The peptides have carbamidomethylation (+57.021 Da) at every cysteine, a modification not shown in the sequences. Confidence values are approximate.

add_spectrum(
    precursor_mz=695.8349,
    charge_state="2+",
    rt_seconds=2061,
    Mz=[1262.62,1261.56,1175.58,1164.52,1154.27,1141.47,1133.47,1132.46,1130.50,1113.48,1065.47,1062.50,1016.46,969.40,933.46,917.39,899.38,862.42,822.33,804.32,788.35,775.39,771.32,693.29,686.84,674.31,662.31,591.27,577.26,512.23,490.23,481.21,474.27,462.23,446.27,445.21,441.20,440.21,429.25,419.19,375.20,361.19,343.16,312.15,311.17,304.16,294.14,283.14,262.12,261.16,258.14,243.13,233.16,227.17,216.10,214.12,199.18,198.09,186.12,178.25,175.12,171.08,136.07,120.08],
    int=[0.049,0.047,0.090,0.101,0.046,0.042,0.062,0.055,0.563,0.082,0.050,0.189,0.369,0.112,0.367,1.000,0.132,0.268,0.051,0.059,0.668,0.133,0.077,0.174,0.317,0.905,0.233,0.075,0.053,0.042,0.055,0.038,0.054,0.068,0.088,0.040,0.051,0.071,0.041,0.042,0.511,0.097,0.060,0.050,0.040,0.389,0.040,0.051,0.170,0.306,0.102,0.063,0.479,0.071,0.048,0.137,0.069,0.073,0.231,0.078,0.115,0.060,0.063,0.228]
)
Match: LFNVENPSADER
Confidence: almost certain, 99%
PTMs: none | Formula: C59H91N17O22 | Theoretical neutral mass: 1389.6525 Da | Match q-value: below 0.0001 | Precursor neutral mass: 1389.655 Da
Peak labels: 120.08 immonium F, 175.12 y1, 186.12 int. NV-CO, 214.12 int. NV, 233.16 a2, 261.16 b2, 262.12 int. FN, 304.16 y2, 343.16 int. NVE, 361.19 int. FNV, 375.20 b3, 419.19 y3, 440.21 int. VENP, 446.27 a4, 474.27 b4, 490.23 y4, 577.26 y5, 674.31 y6, 771.32 y7-NH3, 788.35 y7, 899.38 y8-H2O, 917.39 y8, 1016.46 y9, 1113.48 y10-NH3, 1130.50 y10
Looks chimeric with: QSLEASLAETEGR (2+), giving 216.10 b2, 462.23 y4, 591.27 y5, 662.31 y6, 775.39 y7, 862.42 y8, 933.46 y9, 1062.50 y10, 1175.58 y11, 1262.62 y12

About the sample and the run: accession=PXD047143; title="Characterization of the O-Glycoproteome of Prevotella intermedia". The sample under study is from Prevotella intermedia ATCC 25611 = DSM 20706. Sample details: strain: ATCC 25611. The peptides result from digestion with trypsin. The data come from Orbitrap Fusion Lumos.